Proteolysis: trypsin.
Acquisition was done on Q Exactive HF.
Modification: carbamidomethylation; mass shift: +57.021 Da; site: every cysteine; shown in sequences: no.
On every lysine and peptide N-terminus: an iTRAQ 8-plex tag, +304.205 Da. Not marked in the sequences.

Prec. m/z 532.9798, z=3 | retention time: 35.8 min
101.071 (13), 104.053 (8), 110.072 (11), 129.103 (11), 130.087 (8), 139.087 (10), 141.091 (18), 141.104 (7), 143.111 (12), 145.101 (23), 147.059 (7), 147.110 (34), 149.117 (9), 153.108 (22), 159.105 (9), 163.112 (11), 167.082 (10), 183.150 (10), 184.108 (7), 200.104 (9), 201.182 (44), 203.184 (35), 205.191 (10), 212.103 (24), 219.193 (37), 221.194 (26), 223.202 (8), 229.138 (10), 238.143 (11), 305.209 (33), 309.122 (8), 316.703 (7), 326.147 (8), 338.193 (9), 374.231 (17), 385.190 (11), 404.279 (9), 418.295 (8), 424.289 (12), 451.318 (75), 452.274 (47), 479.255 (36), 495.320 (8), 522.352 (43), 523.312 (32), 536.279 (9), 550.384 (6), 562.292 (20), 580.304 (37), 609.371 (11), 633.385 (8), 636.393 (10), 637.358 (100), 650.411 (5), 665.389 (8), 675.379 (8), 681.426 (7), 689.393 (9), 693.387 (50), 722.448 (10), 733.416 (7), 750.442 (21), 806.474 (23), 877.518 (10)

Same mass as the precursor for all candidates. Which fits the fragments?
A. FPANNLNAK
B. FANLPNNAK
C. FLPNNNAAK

B

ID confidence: near certain
What each peak is: 305.209 is intact tag, 424.289 is a1+, 451.318 is y1+, 452.274 is b1+, 495.320 is a2+, 522.352 is y2+, 523.312 is b2+, 609.371 is a3+, 636.393 is y3+, 637.358 is b3+, 722.448 is a4+, 733.416 is b4-NH3+, 750.442 is b4+